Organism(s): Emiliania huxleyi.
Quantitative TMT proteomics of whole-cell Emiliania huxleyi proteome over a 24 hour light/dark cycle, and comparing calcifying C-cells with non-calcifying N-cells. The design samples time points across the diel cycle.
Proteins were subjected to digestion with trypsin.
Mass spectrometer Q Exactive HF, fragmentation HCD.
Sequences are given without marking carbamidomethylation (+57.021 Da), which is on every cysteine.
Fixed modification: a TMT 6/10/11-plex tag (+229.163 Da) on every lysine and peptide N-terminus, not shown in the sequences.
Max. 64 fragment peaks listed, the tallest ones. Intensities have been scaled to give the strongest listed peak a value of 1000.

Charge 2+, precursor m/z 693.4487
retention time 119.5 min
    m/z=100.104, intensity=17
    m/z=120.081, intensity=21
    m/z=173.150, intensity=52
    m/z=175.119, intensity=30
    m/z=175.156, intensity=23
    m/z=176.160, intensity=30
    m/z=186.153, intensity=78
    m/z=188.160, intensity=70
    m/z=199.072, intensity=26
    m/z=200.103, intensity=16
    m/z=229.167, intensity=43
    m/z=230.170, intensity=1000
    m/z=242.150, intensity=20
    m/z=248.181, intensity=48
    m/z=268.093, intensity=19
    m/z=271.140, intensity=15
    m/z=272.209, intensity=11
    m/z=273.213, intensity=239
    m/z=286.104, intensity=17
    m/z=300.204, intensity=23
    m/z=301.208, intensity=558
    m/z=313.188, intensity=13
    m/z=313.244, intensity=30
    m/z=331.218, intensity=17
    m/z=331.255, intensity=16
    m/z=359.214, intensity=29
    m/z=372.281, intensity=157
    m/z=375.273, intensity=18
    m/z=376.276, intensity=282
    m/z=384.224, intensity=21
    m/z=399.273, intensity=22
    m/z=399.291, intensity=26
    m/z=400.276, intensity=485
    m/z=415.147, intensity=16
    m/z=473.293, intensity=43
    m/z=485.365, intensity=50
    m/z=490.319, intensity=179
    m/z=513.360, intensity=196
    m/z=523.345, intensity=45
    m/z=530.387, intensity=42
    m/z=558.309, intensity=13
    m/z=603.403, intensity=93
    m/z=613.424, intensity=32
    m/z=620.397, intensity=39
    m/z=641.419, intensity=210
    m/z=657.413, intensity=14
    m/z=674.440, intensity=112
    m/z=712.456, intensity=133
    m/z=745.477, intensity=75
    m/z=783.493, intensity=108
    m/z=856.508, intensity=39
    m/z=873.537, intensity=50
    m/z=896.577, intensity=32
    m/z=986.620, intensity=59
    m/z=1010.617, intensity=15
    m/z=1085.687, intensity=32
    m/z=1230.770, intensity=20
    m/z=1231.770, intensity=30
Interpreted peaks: 200.103 -> int QA, 230.170 -> whole tag, 242.150 -> int IQ, 271.140 -> int QAA, 273.213 -> a1, 301.208 -> b1, 313.188 -> int IQA, 372.281 -> a2, 376.276 -> y1, 384.224 -> int IQAA, 400.276 -> b2, 473.293 -> y2-17, 485.365 -> a3, 490.319 -> y2, 513.360 -> b3, 603.403 -> y3, 613.424 -> a4, 641.419 -> b4, 657.413 -> y4-17, 674.440 -> y4, 712.456 -> b5, 745.477 -> y5, 783.493 -> b6, 856.508 -> y6-17, 873.537 -> y6, 896.577 -> b7, 986.620 -> y7, 1010.617 -> b8, 1085.687 -> y8
Rank 1: AVIQAAINK
Reliability: 0.99
Explained intensity: 83%
Cleavages seen: 8 of 8
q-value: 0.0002
From protein: Mitochondrial import inner membrane translocase subunit (EMIHUDRAFT_64409, R1CW10)
Organism: Emiliania huxleyi
Observed mass: 1384.883 Da